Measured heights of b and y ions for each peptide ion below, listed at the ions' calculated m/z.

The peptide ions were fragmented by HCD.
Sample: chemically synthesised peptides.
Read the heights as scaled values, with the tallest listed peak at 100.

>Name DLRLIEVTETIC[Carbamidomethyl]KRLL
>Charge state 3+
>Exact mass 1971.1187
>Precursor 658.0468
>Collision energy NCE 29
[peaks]
(132.102,21) [y1] (229.118,17) [b2] (245.186,14) [y2] (345.210,21) [y5++] (370.719,14) [b6++] (385.219,7) [b3] (401.287,17) [y3] (401.752,21) [y6++] (420.253,10) [b7++] (452.276,60) [y7++]
(470.777,19) [b8++] (498.303,7) [b4] (516.797,19) [y8++] (529.382,24) [y4] (535.298,5) [b9++] (567.321,33) [y9++] (585.822,10) [b10++] (611.388,17) [b5] (616.855,14) [y10++] (642.364,2) [b11++]
(681.376,7) [y11++] (689.413,100) [y5] (737.919,7) [y12++] (740.430,57) [b6] (794.461,7) [y13++] (802.497,38) [y6] (839.499,45) [b7] (864.477,7) [b14++] (903.544,36) [y7] (921.019,5) [b15++]
(940.546,19) [b8] (1032.587,17) [y8] (1069.589,29) [b9] (1133.635,12) [y9] (1170.636,12) [b10] (1283.721,5) [b11]

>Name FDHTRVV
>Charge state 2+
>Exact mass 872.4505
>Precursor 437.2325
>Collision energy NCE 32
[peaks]
(118.086,7) [y1] (263.103,8) [b2] (306.185,100) [y5++] (329.159,1) [b5++] (363.698,49) [y6++] (378.693,12) [b6++] (400.162,8) [b3] (474.303,98) [y4] (611.362,68) [y5] (726.389,33) [y6]

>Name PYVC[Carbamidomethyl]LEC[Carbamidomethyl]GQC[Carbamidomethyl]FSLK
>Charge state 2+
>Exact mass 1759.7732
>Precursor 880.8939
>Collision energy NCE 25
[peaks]
(147.113,16) [y1] (260.197,11) [y2] (261.123,100) [b2] (347.229,22) [y3] (360.192,51) [b3] (494.297,11) [y4] (520.222,35) [b4] (633.307,19) [b5] (654.328,18) [y5] (701.302,13) [y11++]
(750.836,23) [y12++] (762.349,27) [b6] (782.387,5) [y6] (832.367,5) [y13++] (839.408,35) [y7] (922.380,13) [b7] (999.439,67) [y8] (1107.460,12) [b9] (1128.481,81) [y9] (1241.565,44) [y10]
(1401.596,96) [y11] (1500.664,53) [y12] (1663.728,5) [y13]

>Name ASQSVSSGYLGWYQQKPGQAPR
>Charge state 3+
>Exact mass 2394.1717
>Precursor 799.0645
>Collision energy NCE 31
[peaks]
(159.076,7) [b2] (175.119,4) [y1] (272.172,11) [y2] (287.135,7) [b3] (343.209,9) [y3] (374.167,13) [b4] (377.222,2) [y7++] (473.235,4) [b5] (505.281,2) [y9++] (528.289,4) [y5]
(586.812,8) [y10++] (625.342,78) [y6] (679.852,8) [y11++] (708.363,31) [y12++] (753.437,15) [y7] (764.905,18) [y13++] (846.436,10) [y14++] (874.947,26) [y15++] (881.495,11) [y8] (918.463,28) [y16++]
(961.979,100) [y17++] (962.963,37) [b18++] (1009.554,14) [y9] (1011.513,24) [y18++] (1055.029,29) [y19++] (1111.037,3) [b21++] (1119.059,2) [y20++] (1172.617,21) [y10] (1358.696,4) [y11] (1415.718,16) [y12]
(1528.802,4) [y13]